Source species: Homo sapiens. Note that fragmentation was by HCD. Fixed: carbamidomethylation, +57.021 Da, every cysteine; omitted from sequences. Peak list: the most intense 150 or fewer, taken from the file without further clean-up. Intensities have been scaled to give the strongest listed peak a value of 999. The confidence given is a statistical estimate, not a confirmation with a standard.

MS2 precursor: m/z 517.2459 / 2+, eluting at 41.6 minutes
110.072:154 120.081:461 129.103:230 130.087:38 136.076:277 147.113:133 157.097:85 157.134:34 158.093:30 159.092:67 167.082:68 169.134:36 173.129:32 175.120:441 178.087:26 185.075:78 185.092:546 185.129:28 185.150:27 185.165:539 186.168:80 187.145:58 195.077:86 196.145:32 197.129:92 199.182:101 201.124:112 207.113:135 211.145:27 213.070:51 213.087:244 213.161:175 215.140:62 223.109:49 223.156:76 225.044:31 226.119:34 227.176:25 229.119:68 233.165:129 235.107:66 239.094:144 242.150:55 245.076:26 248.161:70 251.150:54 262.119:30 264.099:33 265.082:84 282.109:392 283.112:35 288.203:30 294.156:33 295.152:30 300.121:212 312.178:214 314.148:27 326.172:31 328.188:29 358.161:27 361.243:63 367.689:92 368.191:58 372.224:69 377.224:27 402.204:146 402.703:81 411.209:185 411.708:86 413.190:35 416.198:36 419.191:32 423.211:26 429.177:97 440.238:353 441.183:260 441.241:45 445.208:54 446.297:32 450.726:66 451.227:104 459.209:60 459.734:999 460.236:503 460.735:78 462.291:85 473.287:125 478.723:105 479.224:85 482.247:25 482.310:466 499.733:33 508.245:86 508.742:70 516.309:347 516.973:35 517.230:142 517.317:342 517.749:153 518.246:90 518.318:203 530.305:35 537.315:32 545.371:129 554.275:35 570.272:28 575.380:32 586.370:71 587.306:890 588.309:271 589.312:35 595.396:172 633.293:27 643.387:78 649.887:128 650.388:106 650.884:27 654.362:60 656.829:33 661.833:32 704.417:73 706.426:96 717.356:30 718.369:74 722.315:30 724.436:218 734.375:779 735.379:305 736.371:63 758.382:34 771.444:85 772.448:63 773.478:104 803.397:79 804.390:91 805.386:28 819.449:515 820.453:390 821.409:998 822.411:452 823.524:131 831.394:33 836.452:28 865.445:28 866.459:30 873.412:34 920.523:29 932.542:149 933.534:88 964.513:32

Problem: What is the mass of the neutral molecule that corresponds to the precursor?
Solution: That works out to 1032.477 Da: (m/z − 1.00728) × 2.

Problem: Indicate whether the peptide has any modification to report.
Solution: Nope.

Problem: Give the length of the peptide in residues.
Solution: Length: 8 residues.

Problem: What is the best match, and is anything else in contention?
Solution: DPSFFQHR
Probability correct: 0.99
Alternatives: none found

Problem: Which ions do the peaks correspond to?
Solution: y1 at 175.120 | y2 at 312.178 | y3 at 440.238 | y4 at 587.306 | y4^2 at 294.156 | y5 at 734.375 | y5^2 at 367.689 | y6 at 821.409 | y6^2 at 411.209 | y7^2 at 459.734 | b2 at 213.087 | b3 at 300.121 | b6 at 722.315 | y1-NH3 at 158.093 | y2-NH3 at 295.152 | y3-NH3 at 423.211 | y5-NH3 at 717.356 | y6-H2O at 803.397 | y6-NH3 at 804.390 | y6-H2O^2 at 402.204 | y7-H2O^2 at 450.726 | y7-NH3^2 at 451.227 | b2-H2O at 195.077 | b3-H2O at 282.109 | b4-H2O at 429.177 | a2 at 185.092 | p-H2O^2 at 508.245 | internal-SF-CO at 207.113 | internal-SF at 235.107 | imm H at 110.072 | imm F at 120.081 | b3-H2O 13C at 283.112 | y5^2 13C at 368.191 | y6-H2O^2 13C at 402.703 | y6^2 13C at 411.708 | y3 13C at 441.241 | y7^2 13C at 460.236 | y7^2 13C2 at 460.735 | p-H2O^2 13C at 508.742 | y4 13C at 588.309 | y4 13C2 at 589.312 | y5 13C at 735.379 | y6-NH3 13C at 805.386 | y6 13C at 822.411